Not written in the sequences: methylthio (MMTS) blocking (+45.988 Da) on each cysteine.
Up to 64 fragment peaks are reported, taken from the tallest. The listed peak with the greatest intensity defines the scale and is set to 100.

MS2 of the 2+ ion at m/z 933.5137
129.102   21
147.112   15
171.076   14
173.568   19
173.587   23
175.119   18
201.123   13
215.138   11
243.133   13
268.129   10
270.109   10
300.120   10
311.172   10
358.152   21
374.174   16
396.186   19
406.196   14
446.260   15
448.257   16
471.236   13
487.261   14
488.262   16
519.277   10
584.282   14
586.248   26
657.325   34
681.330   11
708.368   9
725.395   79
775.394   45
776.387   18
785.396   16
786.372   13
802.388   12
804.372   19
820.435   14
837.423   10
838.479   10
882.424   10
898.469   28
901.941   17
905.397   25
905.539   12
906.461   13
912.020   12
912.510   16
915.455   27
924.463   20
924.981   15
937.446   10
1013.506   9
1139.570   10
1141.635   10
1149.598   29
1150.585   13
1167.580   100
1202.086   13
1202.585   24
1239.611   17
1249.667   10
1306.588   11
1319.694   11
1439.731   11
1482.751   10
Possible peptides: {"(+43.01)-LVKYAVSSHIPPENIR": "30%"}
Neutral mass: 1865.013 Da
Peak assignments:
129.102: a1
175.119: y1
708.368: y6-NH3
725.395: y6
838.479: y7
1141.635: b10
1149.598: y10
1319.694: y12
1482.751: y13

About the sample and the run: Sample origin: Mus musculus. Recorded for this sample: material: lacrimal gland; strain: BALB/c; health: healthy control; time: 38 weeks of age; extract: urea lysate, S-Trap tryptic digest. The protease here was trypsin. Mass spectrometer: Orbitrap Fusion ETD. Fragmentation method: HCD.